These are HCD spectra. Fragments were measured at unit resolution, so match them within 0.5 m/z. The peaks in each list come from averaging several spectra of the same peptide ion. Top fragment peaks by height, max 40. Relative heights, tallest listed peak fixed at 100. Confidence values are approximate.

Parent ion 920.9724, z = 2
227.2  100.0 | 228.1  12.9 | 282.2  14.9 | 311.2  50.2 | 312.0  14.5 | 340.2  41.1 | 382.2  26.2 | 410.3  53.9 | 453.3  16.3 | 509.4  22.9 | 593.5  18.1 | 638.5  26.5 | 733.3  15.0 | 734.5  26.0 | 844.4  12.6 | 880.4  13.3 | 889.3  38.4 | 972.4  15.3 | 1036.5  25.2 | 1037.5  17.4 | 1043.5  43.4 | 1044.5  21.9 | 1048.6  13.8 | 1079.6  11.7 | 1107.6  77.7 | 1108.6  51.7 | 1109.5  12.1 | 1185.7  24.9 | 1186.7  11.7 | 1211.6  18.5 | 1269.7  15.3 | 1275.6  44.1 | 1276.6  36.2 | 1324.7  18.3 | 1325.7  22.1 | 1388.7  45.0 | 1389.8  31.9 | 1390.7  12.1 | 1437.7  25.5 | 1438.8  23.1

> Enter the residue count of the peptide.
It contains 17 residues.

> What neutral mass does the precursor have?
1839.930 Da, calculated as (m/z − 1.00728) × 2.

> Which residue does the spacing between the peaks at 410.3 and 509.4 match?
They sit 99.1 apart, and that matches valine (V) (residue mass 99.1).

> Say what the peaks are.
  227.2 y2
  340.2 y3
  453.3 y4
  734.5 y7
  1048.6 y10
  1185.7 y11
  593.5 y11 2+
  311.2 b3
  410.3 b4
  509.4 b5
  1036.5 b9
  1107.6 b10
  1275.6 b12
  1388.7 b13
  382.2 a4
  880.4 a8
  638.5 b12 2+ or b6-H2O
  1037.5 b9 iso1
  1108.6 b10 iso1
  1186.7 y11 iso1
  1276.6 b12 iso1
  1389.8 b13 iso1

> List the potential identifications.
Q[Gln->pyro-Glu]AQVVM[Oxidation]HDQAPALIIAH
ID confidence: 0.99
Alternative assignments: none found

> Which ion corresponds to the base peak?
m/z 227.2 is due to y2, that is, the last 2 residues (AH), charge 1+.

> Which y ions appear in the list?
y2, y3, y4, y7, y10 and y11.

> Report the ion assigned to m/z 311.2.
Identity of m/z 311.2: b3 - the first 3 residues (QAQ), charge 1+.

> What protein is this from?
Dipeptide-binding protein (dppA, P23847), residues 489 to 505.